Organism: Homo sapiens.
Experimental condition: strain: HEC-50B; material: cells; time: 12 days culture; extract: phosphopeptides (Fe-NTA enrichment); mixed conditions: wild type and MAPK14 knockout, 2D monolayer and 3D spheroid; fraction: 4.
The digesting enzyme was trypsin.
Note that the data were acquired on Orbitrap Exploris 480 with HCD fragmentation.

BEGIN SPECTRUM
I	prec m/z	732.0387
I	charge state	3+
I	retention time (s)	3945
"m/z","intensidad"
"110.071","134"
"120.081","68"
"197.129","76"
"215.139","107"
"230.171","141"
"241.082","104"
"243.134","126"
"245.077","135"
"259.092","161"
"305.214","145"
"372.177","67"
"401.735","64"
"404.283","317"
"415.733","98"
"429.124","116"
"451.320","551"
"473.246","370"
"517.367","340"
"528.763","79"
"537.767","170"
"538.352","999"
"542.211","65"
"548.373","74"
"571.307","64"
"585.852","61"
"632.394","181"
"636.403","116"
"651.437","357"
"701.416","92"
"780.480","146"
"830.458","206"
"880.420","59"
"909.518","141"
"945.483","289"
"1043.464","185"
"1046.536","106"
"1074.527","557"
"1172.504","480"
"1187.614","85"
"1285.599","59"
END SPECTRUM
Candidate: [TMTpro]-VLDS[Phospho]EDEIEELSK[TMTpro]
Match confidence: 99%
Modifications: a TMTpro tag on the N-terminus, phosphorylation on S4 and a TMTpro tag on K13 | Calculated mass: 2193.0951 Da | Mass error: -0.4 ppm | Explained intensity: 76% | Bonds covered: 10 of 12 | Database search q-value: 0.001 | Observed mass: 2193.094 Da | Order taken from the database: S4-D6
Ions assigned: 215.139: int EI-CO, 241.082: int EE-H2O, 243.134: int EI, 245.077: int ED, 259.092: int EE, 305.214: whole tag, 372.177: int EIE, 404.283: b_1, 451.320: y_1, 517.367: b_2, 538.352: y_2, 632.394: b_3, 651.437: y_3, 701.416: b_4-H3PO4, 780.480: y_4, 830.458: b_5-H3PO4, 909.518: y_5, 945.483: b_6-H3PO4, 1043.464: b_6, 1074.527: b_7-H3PO4, 1172.504: b_7, 1187.614: b_8-H3PO4, 1285.599: b_8